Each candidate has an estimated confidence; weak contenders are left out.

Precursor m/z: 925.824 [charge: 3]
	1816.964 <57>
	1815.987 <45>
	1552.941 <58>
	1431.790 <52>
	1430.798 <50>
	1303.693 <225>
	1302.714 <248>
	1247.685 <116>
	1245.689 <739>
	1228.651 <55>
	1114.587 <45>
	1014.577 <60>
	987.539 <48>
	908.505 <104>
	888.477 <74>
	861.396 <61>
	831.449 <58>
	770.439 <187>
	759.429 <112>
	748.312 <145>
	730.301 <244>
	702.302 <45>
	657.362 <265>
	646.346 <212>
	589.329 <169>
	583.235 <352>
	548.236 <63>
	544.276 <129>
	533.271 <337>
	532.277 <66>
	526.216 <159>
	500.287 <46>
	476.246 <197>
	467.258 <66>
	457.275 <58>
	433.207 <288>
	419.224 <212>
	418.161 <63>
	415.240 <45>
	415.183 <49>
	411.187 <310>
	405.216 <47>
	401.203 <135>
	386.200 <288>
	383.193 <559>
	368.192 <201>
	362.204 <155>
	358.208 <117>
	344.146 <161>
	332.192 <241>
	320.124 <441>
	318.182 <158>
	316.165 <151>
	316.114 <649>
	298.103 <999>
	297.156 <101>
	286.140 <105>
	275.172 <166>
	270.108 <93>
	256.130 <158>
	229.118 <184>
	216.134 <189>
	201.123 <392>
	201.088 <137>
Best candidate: EADIDGFLVGGASLKPAFVEIINSK[Carbamidomethyl]Q 55%; alternatively EADIDGFLVGGASLK[Carbamidomethyl]PAFVEIINSKQ 10%
Positional isomers that this scan does not fully resolve.
Observed mass: 2774.450 Da
Peak labels (best match): y2 = 332.19 | y3 = 419.22 | y4 = 533.27 | y5 = 646.35 | y6 = 759.43 | y7 = 888.48 | y8 = 987.54 | y11 = 1302.71 | y12 = 1430.80 | y17 = 1815.99 | y17²⁺ = 908.51 | y19²⁺ = 1014.58 | b2 = 201.09 | b3 = 316.11 | b7 = 748.31 | b8 = 861.40 | b3-H2O = 298.10 | b4-H2O = 411.19 | b5-H2O = 526.22 | b6-H2O = 583.24 | b7-H2O = 730.30 | internal-SL = 201.12 | internal-DI = 229.12 | internal-IDG = 286.14 | internal-PAF = 316.17 | internal-GFL = 318.18 | internal-DGF = 320.12 | internal-DID = 344.15 | internal-ADID = 415.18 | internal-IDGF = 433.21 | internal-PAFVE = 544.28 | internal-PAFVEI = 657.36 | y12 13C = 1431.79

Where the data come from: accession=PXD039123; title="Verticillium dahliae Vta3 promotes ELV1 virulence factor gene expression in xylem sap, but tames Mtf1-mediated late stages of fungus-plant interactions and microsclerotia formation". The specimen is from Verticillium dahliae JR2. The study examines how the transcription factor Vta3 of the tomato wilt fungus Verticillium dahliae controls virulence genes and the regulator Mtf1. For proteomics, GFP-Trap pull-downs from the wild type, a free-GFP strain and a Vta3-GFP strain tested whether Mtf1 co-purifies with Vta3. Sample details: strain: JR2; material: mycelium; medium: potato dextrose medium; time: 5 days growth; extract: GFP-Trap pull-down eluate. Proteolytic enzyme: trypsin. The spectra were recorded on Q Exactive HF. Processing: isotope clusters collapsed and converted to charge 1; other peaks left as measured.